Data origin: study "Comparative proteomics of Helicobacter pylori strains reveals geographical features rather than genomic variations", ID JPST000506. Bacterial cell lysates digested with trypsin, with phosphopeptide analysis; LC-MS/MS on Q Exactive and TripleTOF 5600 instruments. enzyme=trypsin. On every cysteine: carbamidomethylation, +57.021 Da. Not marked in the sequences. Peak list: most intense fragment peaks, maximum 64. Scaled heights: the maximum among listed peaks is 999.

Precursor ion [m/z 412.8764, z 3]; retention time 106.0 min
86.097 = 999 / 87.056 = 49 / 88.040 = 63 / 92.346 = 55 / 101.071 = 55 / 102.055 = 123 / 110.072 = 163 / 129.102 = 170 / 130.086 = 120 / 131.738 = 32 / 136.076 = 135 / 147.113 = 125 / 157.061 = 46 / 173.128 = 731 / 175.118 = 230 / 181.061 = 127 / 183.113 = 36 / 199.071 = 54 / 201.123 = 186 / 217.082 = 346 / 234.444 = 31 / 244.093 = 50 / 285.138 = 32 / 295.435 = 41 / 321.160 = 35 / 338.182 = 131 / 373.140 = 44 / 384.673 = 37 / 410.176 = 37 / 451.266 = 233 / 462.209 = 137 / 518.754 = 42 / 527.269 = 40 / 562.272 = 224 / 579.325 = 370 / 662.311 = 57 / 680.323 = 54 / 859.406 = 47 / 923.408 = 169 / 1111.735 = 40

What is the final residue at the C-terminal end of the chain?
K = lysine.

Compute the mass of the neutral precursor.
1235.607 Da, found by subtracting 1.00728 from the m/z and multiplying the difference by 3.

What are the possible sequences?
* ISLNEEEM(+15.99)KK	99%

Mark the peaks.
86.097 (L/I immonium); 87.056 (N immonium); 102.055 (E immonium); 129.102 (y(1)-H2O); 130.086 (y(1)-NH3); 147.113 (y(1)); 173.128 (a(2)); 183.113 (b(2)-H2O); 201.123 (b(2)); 244.093 (int NE); 462.209 (y(7) 2+); 518.754 (y(8) 2+); 562.272 (y(9) 2+); 662.311 (y(5)-H2O); 680.323 (y(5)); 923.408 (y(7))

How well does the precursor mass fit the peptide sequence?
The theoretical value, m/z 412.8762, yields a relative error of +0.5 ppm.

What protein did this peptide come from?
Peptidylprolyl isomerase (F7209_06385, A0ABD6HJS8, Helicobacter pylori), residues 203 to 212 (other genes whose proteins hold it: 34).

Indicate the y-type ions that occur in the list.
y1, y5, y7, y8 and y9.

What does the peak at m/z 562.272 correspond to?
m/z 562.272 represents y(9) 2+, namely the last 9 residues (SLNEEEMKK), charge 2+.